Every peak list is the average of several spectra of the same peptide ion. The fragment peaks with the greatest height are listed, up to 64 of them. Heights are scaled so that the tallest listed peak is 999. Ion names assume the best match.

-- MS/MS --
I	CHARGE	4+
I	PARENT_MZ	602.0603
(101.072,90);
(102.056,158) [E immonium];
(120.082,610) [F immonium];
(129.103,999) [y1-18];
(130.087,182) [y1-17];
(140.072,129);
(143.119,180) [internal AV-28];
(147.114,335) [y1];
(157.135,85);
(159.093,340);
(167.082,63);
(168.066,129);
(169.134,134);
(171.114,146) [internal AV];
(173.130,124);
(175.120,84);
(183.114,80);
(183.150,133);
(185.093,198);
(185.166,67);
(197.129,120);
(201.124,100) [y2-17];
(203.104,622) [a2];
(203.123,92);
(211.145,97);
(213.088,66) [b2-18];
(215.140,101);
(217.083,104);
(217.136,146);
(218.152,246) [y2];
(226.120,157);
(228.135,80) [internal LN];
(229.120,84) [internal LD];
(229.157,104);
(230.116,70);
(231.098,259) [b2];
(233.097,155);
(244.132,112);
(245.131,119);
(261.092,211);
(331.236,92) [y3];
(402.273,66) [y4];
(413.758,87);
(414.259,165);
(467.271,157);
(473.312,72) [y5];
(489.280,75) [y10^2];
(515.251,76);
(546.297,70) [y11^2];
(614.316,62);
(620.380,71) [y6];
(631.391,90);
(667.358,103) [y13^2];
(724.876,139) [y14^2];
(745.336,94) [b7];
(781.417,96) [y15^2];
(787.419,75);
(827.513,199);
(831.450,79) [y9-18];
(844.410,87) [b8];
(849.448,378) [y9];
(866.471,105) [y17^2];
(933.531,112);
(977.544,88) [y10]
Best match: TEDEAKAVLDELNKGGDFAALAK - 99%
Modifications: none | Formula: C104H169N27O38 | Monoisotopic mass: 2404.2122 Da | Explained intensity: 57% | Backbone bonds with an ion: 15 of 22 | Protein: Periplasmic chaperone PpiD (ppiD, P0ADY1) | Residues the ladder does not order: T1-E2, D3-K6, E11-L12, G15-D17

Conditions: organism=Escherichia coli. Spectra were acquired by HCD fragmentation.